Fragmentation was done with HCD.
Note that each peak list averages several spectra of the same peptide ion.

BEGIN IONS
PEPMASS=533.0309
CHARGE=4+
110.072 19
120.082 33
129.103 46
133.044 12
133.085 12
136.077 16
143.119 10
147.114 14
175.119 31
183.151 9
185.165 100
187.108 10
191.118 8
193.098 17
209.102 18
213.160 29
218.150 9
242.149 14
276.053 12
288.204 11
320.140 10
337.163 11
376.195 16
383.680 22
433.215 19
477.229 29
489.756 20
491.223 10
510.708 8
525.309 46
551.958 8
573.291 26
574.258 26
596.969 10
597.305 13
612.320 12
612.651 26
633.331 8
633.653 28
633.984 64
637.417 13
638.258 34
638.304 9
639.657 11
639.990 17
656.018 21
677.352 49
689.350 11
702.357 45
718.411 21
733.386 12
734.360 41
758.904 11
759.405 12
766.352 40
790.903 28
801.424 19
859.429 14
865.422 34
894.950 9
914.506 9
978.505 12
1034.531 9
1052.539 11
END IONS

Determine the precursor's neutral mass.
Taking the proton mass 1.00728 off the m/z and then multiplying by 4 gives 2128.094 Da.

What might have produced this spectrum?
VLQAHISDTSVIVKM[Oxidation]DNSR (firm)

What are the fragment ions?
175.119 → y1
376.195 → y3
491.223 → y4
638.258 → y5
766.352 → y6
383.680 → y6++
865.422 → y7
433.215 → y7++
978.505 → y8
489.756 → y8++
633.331 → y11++
734.360 → y13++
790.903 → y14++
859.429 → y15++
573.291 → y15+++
894.950 → y16++
596.969 → y16+++
639.657 → y17+++
677.352 → y18+++
213.160 → b2
1052.539 → b10
574.258 → y5-CH4SO
702.357 → y6-CH4SO
801.424 → y7-CH4SO
914.506 → y8-CH4SO
758.904 → y14-CH4SO++
1034.531 → b10-H2O
185.165 → a2
187.108 → internal SV
209.102 → internal AH
242.149 → internal LQ
337.163 → internal QAH
110.072 → Imm-H
597.305 → y16+++ M+1
639.990 → y17+++ M+1
759.405 → y14-CH4SO++ M+1

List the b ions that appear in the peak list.
b2 and b10.

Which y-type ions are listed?
y1, y3, y4, y5, y6, y7, y8, y11, y13, y14, y15, y16, y17 and y18.

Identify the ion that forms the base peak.
m/z 185.165 is labelled a2, which refers to the first 2 residues (VL), charge 1+, minus CO.

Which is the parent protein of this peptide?
Keratin, type II cuticular Hb5 (KRT85, P78386), residues 266 to 284.